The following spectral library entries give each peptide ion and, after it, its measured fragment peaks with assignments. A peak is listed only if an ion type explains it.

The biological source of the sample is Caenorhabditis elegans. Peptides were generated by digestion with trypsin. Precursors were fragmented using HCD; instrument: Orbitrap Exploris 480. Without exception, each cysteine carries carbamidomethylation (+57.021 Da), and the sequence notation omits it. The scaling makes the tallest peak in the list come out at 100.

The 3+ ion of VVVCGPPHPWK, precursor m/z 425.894
129.101 15 y1-18
130.086 8 y1-17
133.042 9 immonium C(cam)
147.112 19 y1
159.091 5 immonium W
171.148 100 a2
199.143 39 b2
333.188 6 y2
381.207 10 y6^2
389.192 8 int(GPPH)
409.721 5 y7^2
430.243 30 y3
481.222 7 y8-17^2
489.732 30 y8^2
539.265 8 y9^2
664.355 12 y5
761.405 21 y6
818.426 41 y7
978.452 19 y8
Certainty: 0.99

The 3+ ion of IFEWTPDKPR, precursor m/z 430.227
120.080 76 immonium F
159.091 40 immonium W
175.118 19 y1
233.164 35 a2
249.123 25 int(FE-28)
261.158 7 b2
272.171 12 y2
277.117 26 int(FE)
288.134 18 int(WT)
306.676 23 y5^2
316.127 8 int(EW)
357.200 9 y6^2
400.264 33 y3
450.238 10 y7^2
505.755 21 y8-18^2
506.250 8 y8-17^2
515.285 10 y4
588.292 17 y9^2
612.345 100 y5
713.392 37 y6
899.472 26 y7
Certainty: 0.99

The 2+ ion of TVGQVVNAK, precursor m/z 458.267
129.102 10 y1-18
130.086 5 y1-17
147.112 11 y1
173.127 100 a2
201.122 18 b2
218.148 2 y2
258.147 2 b3
285.154 8 int(VGQ)
315.164 5 y3-17
332.190 9 y3
384.224 4 int(VGQV)
431.261 7 y4
530.325 11 y5
641.361 2 y6-17
698.378 4 b7
715.406 65 y7
Certainty: 0.99

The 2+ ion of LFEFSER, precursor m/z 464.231
120.080 69 immonium F
158.092 2 y1-17
175.118 15 y1
217.080 2 int(SE)
233.164 64 a2
249.122 7 int(FE-28)
261.158 16 b2
277.116 7 int(FE)
287.132 1 y2-17
304.161 2 y2
374.165 5 y3-17
390.204 1 b3
391.192 10 y3
407.691 1 y6^2
521.234 1 y4-17
538.259 40 y4
649.288 12 y5-18
667.301 100 y5
814.368 45 y6
Certainty: 0.99